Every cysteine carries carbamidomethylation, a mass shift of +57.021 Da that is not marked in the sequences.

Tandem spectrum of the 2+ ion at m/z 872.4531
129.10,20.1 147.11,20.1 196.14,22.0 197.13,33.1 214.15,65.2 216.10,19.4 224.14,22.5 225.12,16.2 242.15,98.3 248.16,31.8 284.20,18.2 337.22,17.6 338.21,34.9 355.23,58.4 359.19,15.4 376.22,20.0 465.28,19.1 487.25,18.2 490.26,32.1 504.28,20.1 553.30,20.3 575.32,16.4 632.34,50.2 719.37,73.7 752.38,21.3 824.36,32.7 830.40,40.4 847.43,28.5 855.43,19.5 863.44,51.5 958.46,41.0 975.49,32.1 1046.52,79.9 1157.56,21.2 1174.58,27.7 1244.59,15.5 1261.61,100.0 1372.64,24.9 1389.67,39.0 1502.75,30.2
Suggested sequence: QLLQSQAQQSGAQQTK
Certainty: very strong, 99%
Elemental formula: C71H122N24O27
Error: +0.3 ppm
Cleavages seen: 14 of 15
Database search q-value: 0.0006
Observed mass: 1742.892 Da
Specificity: one end was not made by the enzyme
Order not fixed by the main ion series: Q1-L2
Annotation:
129.10	y1-H2O
147.11	y1
214.15	a2
216.10	int. QS
224.14	b2-H2O
225.12	b2-NH3
242.15	b2
248.16	y2
337.22	b3-H2O
338.21	b3-NH3
355.23	b3
359.19	y3-NH3
376.22	y3
465.28	b4-H2O
487.25	y4-NH3
504.28	y4
553.30	b5-NH3
575.32	y5
632.34	y6
719.37	y7
830.40	y8-NH3
847.43	y8
863.44	prec-H2O++
958.46	y9-NH3
975.49	y9
1046.52	y10
1157.56	y11-NH3
1174.58	y11
1244.59	y12-NH3
1261.61	y12
1372.64	y13-NH3
1389.67	y13
1502.75	y14

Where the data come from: The sample was taken from Mus musculus. Recorded for this sample: genotype: wild type. Enzyme: trypsin. Fragment spectra were generated by HCD and measured on Q Exactive Plus.